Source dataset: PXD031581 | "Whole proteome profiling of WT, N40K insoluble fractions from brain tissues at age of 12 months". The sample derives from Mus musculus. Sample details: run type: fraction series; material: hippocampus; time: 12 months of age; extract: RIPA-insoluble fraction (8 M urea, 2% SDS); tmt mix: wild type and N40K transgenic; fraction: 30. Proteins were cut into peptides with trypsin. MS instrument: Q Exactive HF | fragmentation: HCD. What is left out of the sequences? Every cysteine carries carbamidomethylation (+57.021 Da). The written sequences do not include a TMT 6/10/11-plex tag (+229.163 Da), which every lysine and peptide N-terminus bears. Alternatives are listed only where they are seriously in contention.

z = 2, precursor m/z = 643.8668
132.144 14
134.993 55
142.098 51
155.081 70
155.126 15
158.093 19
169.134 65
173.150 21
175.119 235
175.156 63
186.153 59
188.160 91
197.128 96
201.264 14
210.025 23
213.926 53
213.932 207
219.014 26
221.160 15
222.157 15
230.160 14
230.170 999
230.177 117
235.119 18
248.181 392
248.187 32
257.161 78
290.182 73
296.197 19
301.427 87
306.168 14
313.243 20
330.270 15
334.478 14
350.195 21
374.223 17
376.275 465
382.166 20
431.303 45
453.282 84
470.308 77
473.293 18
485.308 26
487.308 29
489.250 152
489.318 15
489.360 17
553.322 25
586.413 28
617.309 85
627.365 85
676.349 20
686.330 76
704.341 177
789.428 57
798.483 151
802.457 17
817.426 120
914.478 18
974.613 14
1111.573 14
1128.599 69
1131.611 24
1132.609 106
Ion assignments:
ion	m/z
y1-NH3	158.09
y1	175.12
intact tag	230.17
y2-NH3	257.16
int. PVV	296.20
b2	374.22
y4-NH3	453.28
y4	470.31
b3	489.25
b4	617.31
a5	676.35
b5-H2O	686.33
b5	704.34
a6	789.43
y7	798.48
b6	817.43
b7	914.48
Plausible peptides: {"GSDQSLPVVR": "very strong"}
PTMs: only the fixed ones; Precursor mass error: -0.2 ppm; Cleavages seen: 7 of 9; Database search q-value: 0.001; Source protein: Probable ATP-dependent RNA helicase DDX28 (Ddx28, Q9CWT6); Protein positions: 28-37